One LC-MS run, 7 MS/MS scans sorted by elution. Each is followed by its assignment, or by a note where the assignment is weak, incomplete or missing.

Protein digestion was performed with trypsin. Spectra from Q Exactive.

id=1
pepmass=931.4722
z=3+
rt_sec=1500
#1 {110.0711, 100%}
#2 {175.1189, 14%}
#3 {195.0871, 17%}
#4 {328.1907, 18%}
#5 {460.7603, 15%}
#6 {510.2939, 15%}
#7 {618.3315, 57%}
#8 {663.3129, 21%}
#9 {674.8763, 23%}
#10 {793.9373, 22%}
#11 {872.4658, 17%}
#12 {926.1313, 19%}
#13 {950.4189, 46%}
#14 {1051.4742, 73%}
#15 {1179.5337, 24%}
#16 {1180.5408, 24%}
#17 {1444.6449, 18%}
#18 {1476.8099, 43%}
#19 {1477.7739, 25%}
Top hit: (itraq8)-RQPYAVSELAGHQTSAESWGTGR, good, 90%
Cleavages seen: 10 of 22
Interpreted peaks: 175.1189: y1, 663.3129: y6, 950.4189: y9, 1051.4742: y10, 1179.5337: y11, 1444.6449: y14, 460.7603: b5++, 510.2939: b6++, 618.3315: b8++, 674.8763: b9++, 1476.8099: b11, 195.0871: int GH, 110.0711: Imm-H, 1180.5408: y11 isotope

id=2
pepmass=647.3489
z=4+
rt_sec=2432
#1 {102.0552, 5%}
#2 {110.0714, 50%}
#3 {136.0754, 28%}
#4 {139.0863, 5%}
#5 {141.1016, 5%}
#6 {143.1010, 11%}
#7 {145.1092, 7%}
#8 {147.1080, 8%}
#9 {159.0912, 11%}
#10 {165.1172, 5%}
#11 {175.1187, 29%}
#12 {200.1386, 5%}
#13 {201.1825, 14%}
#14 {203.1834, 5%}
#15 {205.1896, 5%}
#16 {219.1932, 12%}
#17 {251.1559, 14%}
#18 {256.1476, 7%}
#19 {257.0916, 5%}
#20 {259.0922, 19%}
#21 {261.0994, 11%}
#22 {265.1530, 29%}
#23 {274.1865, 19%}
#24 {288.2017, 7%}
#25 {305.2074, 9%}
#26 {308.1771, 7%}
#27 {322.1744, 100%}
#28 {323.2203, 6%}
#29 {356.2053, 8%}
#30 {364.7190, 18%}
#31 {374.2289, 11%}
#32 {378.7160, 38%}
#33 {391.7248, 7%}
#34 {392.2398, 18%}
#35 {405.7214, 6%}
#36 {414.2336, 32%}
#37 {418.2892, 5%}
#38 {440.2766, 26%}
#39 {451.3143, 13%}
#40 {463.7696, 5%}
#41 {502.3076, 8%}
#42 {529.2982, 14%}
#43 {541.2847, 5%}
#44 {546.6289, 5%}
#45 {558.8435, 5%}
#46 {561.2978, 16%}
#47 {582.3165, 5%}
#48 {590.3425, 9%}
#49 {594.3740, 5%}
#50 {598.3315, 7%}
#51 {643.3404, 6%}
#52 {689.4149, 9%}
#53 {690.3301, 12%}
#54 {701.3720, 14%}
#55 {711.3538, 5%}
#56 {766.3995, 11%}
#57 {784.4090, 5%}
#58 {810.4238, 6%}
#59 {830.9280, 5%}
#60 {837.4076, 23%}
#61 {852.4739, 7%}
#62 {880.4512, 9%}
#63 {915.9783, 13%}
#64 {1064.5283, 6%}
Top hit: none found

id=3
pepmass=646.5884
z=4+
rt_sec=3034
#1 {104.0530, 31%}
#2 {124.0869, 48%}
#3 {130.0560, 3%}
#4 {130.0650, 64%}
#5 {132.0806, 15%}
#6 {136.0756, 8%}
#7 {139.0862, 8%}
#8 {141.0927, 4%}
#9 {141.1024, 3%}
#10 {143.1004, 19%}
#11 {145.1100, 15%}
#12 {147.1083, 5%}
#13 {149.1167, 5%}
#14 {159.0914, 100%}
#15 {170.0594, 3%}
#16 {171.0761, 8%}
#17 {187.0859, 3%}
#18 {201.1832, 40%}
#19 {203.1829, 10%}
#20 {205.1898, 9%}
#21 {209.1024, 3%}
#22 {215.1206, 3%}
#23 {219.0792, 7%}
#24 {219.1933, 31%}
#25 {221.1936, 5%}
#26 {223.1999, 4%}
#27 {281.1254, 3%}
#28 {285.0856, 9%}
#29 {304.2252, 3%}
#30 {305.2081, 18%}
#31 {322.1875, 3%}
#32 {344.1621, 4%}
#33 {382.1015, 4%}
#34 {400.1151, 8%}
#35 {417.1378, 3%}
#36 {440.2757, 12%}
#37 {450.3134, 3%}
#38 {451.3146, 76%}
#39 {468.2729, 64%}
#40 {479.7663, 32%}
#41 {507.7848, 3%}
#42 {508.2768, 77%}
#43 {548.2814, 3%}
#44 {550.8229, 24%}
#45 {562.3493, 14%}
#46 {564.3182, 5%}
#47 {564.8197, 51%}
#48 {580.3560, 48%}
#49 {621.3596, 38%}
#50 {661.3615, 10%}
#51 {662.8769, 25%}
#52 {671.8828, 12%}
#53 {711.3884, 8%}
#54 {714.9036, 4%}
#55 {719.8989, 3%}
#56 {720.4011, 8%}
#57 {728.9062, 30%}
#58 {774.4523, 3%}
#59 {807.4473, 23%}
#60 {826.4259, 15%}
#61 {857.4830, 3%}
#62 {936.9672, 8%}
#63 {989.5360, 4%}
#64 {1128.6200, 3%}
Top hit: (itraq8)-YPIE(me)HGIITNWDDMEK(itraq8), speculative, 35%
Interpreted peaks: 451.3146: y1, 580.3560: y2, 711.3884: y3, 826.4259: y4, 468.2729: b1, 479.7663: b5++, 508.2768: b6++, 1128.6200: b7, 564.8197: b7++, 621.3596: b8++, 671.8828: b9++, 728.9062: b10++, 936.9672: b13++, 562.3493: y2-H2O, 662.8769: b9-H2O++, 719.8989: b10-H2O++, 440.2757: a1, 417.1378: int WDD, 548.2814: int PIE(me)HG, 661.3615: int PIE(me)HGI, 104.0530: Imm-M, 136.0756: Imm-Y, 159.0914: Imm-W, 305.2081: whole tag

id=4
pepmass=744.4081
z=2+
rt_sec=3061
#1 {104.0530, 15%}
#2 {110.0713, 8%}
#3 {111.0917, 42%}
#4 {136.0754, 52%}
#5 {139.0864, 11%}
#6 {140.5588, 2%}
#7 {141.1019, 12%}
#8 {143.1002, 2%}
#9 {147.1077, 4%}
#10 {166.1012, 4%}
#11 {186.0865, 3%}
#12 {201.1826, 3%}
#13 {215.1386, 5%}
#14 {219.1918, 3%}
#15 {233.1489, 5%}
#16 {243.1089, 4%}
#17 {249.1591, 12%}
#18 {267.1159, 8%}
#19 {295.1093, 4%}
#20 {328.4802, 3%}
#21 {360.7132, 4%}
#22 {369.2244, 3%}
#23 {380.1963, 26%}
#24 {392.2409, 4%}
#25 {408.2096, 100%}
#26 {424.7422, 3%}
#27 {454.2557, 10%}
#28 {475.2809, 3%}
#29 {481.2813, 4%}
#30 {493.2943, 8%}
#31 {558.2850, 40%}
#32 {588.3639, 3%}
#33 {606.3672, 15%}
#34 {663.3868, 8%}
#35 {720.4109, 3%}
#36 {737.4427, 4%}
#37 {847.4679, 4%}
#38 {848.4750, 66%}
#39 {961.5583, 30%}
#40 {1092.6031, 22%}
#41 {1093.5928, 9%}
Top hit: (itraq8)-STIGGQIM(ox)FLT, firm, 99%
Cleavages seen: 8 of 10
Interpreted peaks: 233.1489: y2, 392.2409: b1, 493.2943: b2, 606.3672: b3, 663.3868: b4, 720.4109: b5, 848.4750: b6, 961.5583: b7, 215.1386: y2-H2O, 475.2809: b2-H2O, 588.3639: b3-H2O, 243.1089: int GGQ, 104.0530: Imm-M

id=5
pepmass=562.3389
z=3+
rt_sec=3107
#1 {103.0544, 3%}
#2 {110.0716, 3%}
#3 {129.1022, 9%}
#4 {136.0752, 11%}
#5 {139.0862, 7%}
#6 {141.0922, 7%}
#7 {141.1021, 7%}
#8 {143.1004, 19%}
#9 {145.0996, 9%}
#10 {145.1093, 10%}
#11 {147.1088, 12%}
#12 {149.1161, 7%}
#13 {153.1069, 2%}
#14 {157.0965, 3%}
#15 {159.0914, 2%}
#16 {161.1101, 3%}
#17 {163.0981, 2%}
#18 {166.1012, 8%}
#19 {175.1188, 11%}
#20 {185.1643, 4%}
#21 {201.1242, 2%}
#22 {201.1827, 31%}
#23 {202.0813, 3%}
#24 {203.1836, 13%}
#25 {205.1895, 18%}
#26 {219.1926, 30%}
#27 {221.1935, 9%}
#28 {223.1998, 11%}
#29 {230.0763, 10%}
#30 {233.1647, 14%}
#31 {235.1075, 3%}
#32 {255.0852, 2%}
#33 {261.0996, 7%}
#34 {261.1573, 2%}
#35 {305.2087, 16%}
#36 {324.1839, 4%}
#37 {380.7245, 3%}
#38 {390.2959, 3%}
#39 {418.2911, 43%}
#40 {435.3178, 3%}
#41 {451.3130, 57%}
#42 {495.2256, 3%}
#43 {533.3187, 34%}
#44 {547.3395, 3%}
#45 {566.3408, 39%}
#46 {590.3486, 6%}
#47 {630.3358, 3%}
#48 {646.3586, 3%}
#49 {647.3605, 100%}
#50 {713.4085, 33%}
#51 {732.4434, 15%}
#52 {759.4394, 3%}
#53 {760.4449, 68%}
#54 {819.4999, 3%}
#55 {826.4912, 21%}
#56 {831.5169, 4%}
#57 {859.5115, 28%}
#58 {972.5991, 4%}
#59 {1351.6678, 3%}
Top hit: (itraq8)-LN(deam)NLVLFDK(itraq8), firm, 98%
Cleavages seen: 8 of 8
Interpreted peaks: 451.3130: y1, 566.3408: y2, 713.4085: y3, 826.4912: y4, 418.2911: b1, 533.3187: b2, 647.3605: b3, 760.4449: b4, 859.5115: b5, 972.5991: b6, 630.3358: b3-NH3, 390.2959: a1, 831.5169: a5, 202.0813: int N(deam)N-CO, 230.0763: int N(deam)N, 233.1647: int LF-CO, 261.1573: int LF, 305.2087: whole tag

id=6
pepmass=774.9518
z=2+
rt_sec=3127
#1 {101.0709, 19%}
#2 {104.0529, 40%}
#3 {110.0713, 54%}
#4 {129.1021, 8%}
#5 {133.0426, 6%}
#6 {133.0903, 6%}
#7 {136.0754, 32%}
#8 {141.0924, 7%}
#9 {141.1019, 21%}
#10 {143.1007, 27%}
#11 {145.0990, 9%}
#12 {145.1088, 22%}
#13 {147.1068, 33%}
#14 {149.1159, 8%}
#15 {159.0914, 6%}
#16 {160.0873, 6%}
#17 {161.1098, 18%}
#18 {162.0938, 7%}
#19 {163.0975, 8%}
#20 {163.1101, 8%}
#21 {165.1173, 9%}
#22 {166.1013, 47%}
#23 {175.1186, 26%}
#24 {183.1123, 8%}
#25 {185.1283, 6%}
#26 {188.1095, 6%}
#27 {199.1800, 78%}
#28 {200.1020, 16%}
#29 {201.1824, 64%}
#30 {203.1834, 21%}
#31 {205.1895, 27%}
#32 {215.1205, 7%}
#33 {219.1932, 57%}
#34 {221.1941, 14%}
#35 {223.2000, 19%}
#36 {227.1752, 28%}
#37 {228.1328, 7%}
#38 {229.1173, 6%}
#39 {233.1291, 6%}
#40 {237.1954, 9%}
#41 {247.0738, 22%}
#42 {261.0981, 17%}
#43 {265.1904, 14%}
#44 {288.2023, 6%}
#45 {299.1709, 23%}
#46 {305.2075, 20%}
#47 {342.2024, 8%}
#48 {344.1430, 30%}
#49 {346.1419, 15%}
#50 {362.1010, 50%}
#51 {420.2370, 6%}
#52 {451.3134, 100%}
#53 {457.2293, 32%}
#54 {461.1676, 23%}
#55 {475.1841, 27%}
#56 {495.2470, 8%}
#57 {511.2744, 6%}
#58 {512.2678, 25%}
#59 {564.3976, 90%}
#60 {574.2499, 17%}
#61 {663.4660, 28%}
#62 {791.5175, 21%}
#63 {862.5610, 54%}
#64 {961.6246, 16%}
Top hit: LIDDMVAQVLK(itraq8), firm, 99%
Cleavages seen: 9 of 10
Interpreted peaks: 451.3134: y1, 564.3976: y2, 663.4660: y3, 791.5175: y4, 862.5610: y5, 961.6246: y6, 227.1752: b2, 342.2024: b3, 457.2293: b4, 199.1800: a2, 299.1709: int VAQ, 344.1430: int IDD, 346.1419: int DMV, 362.1010: int DDM, 461.1676: int DDMV, 475.1841: int IDDM, 101.0709: Imm-Q, 104.0529: Imm-M

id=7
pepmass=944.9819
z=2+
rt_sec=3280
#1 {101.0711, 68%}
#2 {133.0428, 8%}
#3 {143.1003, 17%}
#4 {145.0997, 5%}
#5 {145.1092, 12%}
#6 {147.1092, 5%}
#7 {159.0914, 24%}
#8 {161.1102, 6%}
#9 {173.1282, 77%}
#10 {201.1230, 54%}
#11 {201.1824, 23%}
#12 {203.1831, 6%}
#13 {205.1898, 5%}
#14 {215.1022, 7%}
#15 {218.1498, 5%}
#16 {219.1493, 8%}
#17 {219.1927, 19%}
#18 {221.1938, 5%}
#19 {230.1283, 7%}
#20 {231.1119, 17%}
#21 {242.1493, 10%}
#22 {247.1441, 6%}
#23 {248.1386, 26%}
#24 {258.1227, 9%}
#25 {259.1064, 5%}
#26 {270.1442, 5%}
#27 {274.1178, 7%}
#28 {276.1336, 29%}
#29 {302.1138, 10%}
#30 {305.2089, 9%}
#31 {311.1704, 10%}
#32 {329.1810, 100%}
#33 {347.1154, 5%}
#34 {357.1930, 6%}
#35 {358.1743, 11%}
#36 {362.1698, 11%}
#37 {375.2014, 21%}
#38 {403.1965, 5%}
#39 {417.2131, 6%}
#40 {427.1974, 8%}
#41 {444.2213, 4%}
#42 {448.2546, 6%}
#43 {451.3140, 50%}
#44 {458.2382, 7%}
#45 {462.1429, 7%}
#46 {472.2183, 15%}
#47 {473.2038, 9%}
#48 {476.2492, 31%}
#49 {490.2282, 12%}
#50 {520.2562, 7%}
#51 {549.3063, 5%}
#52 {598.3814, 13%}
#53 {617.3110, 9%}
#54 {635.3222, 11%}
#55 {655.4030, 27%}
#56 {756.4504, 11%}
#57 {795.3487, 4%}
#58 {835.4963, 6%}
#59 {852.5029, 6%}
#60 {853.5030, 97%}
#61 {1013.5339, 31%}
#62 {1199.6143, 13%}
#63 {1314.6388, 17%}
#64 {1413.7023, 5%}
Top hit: SIQFVDWC(cam)PTGFK(itraq8), firm, 99%
Cleavages seen: 11 of 12
Interpreted peaks: 451.3140: y1, 598.3814: y2, 655.4030: y3, 756.4504: y4, 853.5030: y5, 1013.5339: y6, 1199.6143: y7, 1314.6388: y8, 1413.7023: y9, 201.1230: b2, 329.1810: b3, 476.2492: b4, 835.4963: y5-H2O, 311.1704: b3-H2O, 458.2382: b4-H2O, 173.1282: a2, 448.2546: a4, 215.1022: int VD, 219.1493: int FV-CO, 242.1493: int IQ, 247.1441: int FV, 248.1386: int QF-CO, 274.1178: int DW-CO, 276.1336: int QF, 302.1138: int DW, 347.1154: int WC(cam), 362.1698: int FVD, 375.2014: int QFV, 403.1965: int PTGF, 462.1429: int DWC(cam), 490.2282: int QFVD, 101.0711: Imm-Q, 133.0428: Imm-C(cam), 159.0914: Imm-W, 305.2089: whole tag